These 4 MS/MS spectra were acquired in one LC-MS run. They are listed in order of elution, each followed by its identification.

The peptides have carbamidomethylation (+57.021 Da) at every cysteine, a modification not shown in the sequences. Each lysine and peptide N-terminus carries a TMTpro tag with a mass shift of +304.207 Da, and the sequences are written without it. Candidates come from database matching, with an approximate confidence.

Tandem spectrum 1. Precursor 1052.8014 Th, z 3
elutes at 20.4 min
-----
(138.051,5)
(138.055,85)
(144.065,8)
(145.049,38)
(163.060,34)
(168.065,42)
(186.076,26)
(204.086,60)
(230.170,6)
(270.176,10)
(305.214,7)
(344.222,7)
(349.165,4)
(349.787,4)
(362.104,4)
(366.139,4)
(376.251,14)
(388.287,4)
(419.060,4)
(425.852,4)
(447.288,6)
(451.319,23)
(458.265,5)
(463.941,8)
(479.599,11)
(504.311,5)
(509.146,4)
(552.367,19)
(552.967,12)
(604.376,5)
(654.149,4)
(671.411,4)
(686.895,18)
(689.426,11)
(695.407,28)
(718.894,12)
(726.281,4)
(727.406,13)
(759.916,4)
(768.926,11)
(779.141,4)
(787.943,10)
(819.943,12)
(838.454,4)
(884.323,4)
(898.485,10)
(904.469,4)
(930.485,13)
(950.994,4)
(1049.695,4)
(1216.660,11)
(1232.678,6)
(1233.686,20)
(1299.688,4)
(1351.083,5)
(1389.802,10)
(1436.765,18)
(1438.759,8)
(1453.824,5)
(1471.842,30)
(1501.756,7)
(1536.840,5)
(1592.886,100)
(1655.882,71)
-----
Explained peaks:
y1 451.319
y2 552.367
y3 689.426
b1 376.251
b2 447.288
b3 504.311
y3-H2O 671.411
b6-CH4SO 838.454
oxonium HexNAc fragment 138.055
oxonium HexNAc fragment 144.065
oxonium HexNAc-2H2O 168.065
oxonium HexNAc-H2O 186.076
oxonium HexNAc 204.086
oxonium HexHexNAc 366.139
Y1(3+) 552.967
Y0(2+) 727.406
Y2(2+) 930.485
tag ion 305.214
Suggested sequence: AAGM[Oxidation]N[Glycan:HexNAc2Hex8]HTK [probable, 90%]
Molecular formula: C113[13C]14H212N16[15N]4O68S
Mass error: +0.2 ppm
Protein: Protein sel-1 homolog 1 (Sel1l, Q9Z2G6)
Location: 209-216
Taxon: Mus musculus
Measured neutral mass: 3155.382 Da

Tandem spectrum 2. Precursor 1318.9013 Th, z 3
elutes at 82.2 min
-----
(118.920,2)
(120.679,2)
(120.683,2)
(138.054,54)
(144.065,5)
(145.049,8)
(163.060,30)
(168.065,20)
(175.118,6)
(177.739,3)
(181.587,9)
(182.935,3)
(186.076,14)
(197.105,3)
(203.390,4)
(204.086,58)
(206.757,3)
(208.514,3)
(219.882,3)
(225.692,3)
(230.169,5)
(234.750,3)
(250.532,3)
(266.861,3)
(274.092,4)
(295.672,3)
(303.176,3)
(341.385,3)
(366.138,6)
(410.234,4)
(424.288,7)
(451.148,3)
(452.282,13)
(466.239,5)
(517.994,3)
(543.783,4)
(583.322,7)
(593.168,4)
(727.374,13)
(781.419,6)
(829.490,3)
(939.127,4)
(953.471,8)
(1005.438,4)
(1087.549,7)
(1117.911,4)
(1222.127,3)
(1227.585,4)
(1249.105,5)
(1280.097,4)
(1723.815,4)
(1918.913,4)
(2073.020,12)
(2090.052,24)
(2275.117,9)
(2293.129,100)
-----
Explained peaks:
y1 175.118
y2 303.176
y3 466.239
y6 781.419
b1 452.282
b2 583.322
b4 727.374
b6 953.471
a1 424.288
oxonium HexNAc fragment 138.054
oxonium HexNAc fragment 144.065
oxonium HexNAc-2H2O 168.065
oxonium HexNAc-H2O 186.076
oxonium HexNAc 204.086
oxonium HexHexNAc 366.138
Y0 2090.052
Y1 2293.129
Suggested sequence: FMGSPEIN[Glycan:HexNAc2Hex9]ETTLYQR [probable, 90%]
Molecular formula: C156[13C]7H261N23[15N]2O84S
Mass error: +0.1 ppm
Protein: Metalloproteinase inhibitor 1 (Timp1, P12032)
Location: 47-61
Taxon: Mus musculus
Measured neutral mass: 3953.682 Da

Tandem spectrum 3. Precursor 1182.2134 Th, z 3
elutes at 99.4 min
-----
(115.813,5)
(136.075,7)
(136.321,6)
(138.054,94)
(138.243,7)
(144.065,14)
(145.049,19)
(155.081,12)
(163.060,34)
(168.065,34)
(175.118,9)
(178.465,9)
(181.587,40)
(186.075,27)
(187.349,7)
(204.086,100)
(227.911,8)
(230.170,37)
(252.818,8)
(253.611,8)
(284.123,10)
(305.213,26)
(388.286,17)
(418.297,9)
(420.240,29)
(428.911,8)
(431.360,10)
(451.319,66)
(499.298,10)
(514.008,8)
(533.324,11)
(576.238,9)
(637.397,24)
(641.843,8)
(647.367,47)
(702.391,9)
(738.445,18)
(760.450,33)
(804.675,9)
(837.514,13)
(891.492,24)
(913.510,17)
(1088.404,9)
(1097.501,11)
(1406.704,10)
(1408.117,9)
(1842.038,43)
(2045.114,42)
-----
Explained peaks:
y1 451.319
y2 637.397
y3 738.445
y4 837.514
b1 420.240
b2 533.324
b3 647.367
b4 760.450
b5 891.492
oxonium HexNAc fragment 138.054
oxonium HexNAc fragment 144.065
oxonium HexNAc-2H2O 168.065
oxonium HexNAc-H2O 186.075
oxonium HexNAc 204.086
Y0 1842.038
Y1 2045.114
tag ion 305.213
Suggested sequence: DLNLMN[Glycan:HexNAc2Hex8]VTWK [probable, 90%]
Molecular formula: C135[13C]14H244N18[15N]4O72S
Mass error: +0.1 ppm
Protein: Embigin (Emb, P21995)
Location: 96-105
Taxon: Mus musculus
Measured neutral mass: 3543.618 Da

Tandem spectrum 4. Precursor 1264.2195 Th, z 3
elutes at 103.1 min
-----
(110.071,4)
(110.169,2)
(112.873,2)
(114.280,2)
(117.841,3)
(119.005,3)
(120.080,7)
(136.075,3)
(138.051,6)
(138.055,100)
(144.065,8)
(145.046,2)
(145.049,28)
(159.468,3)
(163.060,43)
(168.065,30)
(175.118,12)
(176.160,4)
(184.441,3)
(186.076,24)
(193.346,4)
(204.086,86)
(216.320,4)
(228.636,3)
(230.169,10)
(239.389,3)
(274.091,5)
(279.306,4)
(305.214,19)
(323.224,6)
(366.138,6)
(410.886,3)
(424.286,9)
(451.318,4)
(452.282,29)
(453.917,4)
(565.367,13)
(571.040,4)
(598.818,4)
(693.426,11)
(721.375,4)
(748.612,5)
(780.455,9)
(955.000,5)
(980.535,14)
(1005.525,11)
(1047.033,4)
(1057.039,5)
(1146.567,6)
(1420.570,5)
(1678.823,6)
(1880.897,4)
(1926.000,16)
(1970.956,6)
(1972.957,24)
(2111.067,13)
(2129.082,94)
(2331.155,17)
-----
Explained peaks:
y1 175.118
y9 1146.567
b1 452.282
b2 565.367
b3 693.426
b4 780.455
b6 980.535
a1 424.286
oxonium HexNAc fragment 138.055
oxonium HexNAc fragment 144.065
oxonium HexNAc-2H2O 168.065
oxonium HexNAc-H2O 186.076
oxonium HexNAc 204.086
oxonium HexHexNAc 366.138
Y0 1926.000
Y1 2129.082
F immonium 120.080
Y immonium 136.075
tag ion 305.214
Suggested sequence: FLQSAEFFN[Glycan:HexNAc2Hex9]YTVR [probable, 90%]
Molecular formula: C155[13C]7H249N21[15N]2O79
Mass error: +0.5 ppm
Protein: Multifunctional procollagen lysine hydroxylase and glycosyltransferase LH3 (Plod3, Q9R0E1)
Location: 58-70
Taxon: Mus musculus
Measured neutral mass: 3789.637 Da

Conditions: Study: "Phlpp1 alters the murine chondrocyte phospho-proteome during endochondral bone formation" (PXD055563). Organism(s): Mus musculus. Sample conditions: material: chondrocytes; extract: total protein (unenriched); fraction: 01. The digestion used trypsin. Data were collected on Orbitrap Fusion Lumos.